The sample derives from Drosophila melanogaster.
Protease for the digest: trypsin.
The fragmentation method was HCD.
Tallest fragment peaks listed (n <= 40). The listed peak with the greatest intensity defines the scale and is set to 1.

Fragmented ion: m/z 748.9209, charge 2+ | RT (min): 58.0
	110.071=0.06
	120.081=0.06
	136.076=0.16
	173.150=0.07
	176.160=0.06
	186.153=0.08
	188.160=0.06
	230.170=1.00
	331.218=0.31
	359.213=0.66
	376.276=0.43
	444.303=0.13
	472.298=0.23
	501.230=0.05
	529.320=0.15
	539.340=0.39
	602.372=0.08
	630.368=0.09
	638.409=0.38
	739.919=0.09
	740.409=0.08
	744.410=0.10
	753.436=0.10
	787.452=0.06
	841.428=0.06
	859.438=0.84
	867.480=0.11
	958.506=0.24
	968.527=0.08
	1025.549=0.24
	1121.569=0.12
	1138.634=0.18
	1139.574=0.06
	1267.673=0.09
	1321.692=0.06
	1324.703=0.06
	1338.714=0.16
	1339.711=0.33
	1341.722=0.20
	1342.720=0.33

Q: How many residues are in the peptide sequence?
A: The peptide has 9 residues.

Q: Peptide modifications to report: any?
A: Yes. The peptide carries the following: a TMT 6/10/11-plex tag on the N-terminus and a TMT 6/10/11-plex tag on K9.

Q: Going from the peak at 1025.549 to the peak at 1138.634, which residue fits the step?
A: The separation is 113.085, consistent with leucine or isoleucine (L/I) at residue mass 113.084.

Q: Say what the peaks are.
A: 376.276 is y1 +K(+229.16) | 539.340 is y2 +Y | 638.409 is y3 +V | 753.436 is y4 +D | 867.480 is y5 +N | 968.527 is y6 +T | 1025.549 is y7 +G | 1138.634 is y8 +L | 359.213 is b1 +(+229.16)-E | 472.298 is b2 +L | 529.320 is b3 +G | 630.368 is b4 +T | 744.410 is b5 +N | 859.438 is b6 +D | 958.506 is b7 +V | 1121.569 is b8 +Y | 841.428 is b6-H2O | 331.218 is a1 | 444.303 is a2 | 602.372 is a4 | 739.919 is p-H2O++ | 740.409 is p-NH3++ | 136.076 is imm Y | 230.170 is tag ion

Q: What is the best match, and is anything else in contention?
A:
- (+229.16)-ELGTNDVYK(+229.16), probability 99%

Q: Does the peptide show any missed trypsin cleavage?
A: Zero missed sites.